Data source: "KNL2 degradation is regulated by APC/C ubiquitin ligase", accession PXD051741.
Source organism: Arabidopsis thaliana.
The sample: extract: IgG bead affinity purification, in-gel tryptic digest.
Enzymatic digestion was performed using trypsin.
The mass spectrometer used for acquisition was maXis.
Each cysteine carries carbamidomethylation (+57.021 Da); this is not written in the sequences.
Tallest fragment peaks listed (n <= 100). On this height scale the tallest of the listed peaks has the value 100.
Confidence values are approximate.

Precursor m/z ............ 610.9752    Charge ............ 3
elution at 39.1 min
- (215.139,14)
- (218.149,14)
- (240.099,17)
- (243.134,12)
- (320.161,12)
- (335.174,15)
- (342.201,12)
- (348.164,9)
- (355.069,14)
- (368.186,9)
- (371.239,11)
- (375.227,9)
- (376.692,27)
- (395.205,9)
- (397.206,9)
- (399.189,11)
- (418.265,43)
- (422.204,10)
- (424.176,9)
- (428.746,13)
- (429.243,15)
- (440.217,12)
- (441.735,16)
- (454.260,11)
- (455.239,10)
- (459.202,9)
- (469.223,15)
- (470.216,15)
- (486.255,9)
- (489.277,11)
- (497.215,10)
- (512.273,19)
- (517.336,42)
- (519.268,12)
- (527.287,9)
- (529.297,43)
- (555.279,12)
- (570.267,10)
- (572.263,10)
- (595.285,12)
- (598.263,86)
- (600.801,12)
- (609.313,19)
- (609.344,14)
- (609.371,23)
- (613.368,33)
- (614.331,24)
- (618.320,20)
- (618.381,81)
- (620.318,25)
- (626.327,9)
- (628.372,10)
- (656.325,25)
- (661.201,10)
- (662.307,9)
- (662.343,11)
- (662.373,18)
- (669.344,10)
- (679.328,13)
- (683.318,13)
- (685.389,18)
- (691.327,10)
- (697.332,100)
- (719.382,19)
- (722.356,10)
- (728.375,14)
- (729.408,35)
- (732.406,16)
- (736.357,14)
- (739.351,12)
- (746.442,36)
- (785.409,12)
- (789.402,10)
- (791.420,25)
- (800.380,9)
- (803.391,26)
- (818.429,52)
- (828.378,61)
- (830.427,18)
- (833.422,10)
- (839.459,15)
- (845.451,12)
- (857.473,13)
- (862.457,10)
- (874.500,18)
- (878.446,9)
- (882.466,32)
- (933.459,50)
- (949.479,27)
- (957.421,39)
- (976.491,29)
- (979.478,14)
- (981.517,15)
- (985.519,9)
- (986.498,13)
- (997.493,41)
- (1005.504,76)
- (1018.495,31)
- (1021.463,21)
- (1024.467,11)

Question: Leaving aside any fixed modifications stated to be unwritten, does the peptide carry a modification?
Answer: No, nothing to report.

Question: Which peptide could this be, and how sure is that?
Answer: SMLHEVMEQQTVSIAK
Probability correct: 99%

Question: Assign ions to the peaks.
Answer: 218.149 y2, 418.265 y4, 428.746 y8-H2O^2+, 429.243 y8-NH3^2+, 469.223 b4, 470.216 b8-H2O^2+, 497.215 internal HEVM, 517.336 y5, 570.267 a5, 598.263 b5, 618.381 y6, 669.344 a6, 679.328 b6-H2O, 697.332 b6, 729.408 y7-NH3, 746.442 y7, 800.380 a7, 828.378 b7, 857.473 y8-NH3, 874.500 y8, 957.421 b8, 985.519 y9-H2O, 986.498 y9-NH3